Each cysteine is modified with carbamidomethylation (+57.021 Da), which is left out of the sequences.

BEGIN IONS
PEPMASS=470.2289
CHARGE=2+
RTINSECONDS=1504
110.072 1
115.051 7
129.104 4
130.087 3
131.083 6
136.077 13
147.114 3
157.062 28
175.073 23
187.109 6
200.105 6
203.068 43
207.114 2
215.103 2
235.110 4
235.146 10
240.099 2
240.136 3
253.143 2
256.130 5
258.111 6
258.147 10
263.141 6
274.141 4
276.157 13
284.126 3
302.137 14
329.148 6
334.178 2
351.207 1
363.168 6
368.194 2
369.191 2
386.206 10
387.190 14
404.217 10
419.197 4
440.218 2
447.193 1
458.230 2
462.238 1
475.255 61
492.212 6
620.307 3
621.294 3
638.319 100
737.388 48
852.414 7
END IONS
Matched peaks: 147.114 [y1]; 276.157 [y2]; 404.217 [y3]; 475.255 [y4]; 638.319 [y5]; 737.388 [y6]; 852.414 [y7]; 203.068 [b2]; 302.137 [b3]; 129.104 [y1-H2O]; 130.087 [y1-NH3]; 258.147 [y2-H2O]; 386.206 [y3-H2O]; 387.190 [y3-NH3]; 458.230 [y4-NH3]; 620.307 [y5-H2O]; 621.294 [y5-NH3]; 284.126 [b3-H2O]; 447.193 [b4-H2O]; 175.073 [a2]; 274.141 [a3]; 187.109 [int DV-CO]; 200.105 [int AQ]; 207.114 [int YA-CO]; 215.103 [int DV]; 235.110 [int YA]; 235.146 [int VY-CO]; 240.099 [int QE-H2O]; 258.111 [int QE]; 263.141 [int VY]; 329.148 [int AQE]; 334.178 [int VYA]; 363.168 [int YAQ]; 462.238 [int VYAQ]; 492.212 [int YAQE]; 136.077 [Imm-Y]
Leading candidate: SDVYAQEK (firm, 99%)
Mods: none
Precursor mass error: +9.3 ppm
Explained intensity: 88%
Backbone bonds with an ion: 7 of 7
From protein: Farnesyl pyrophosphate synthase (FDPS, P14324)
Taxon: Homo sapiens
Precursor neutral mass: 938.443 Da

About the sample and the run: Sample species: Homo sapiens. Frag. method: HCD.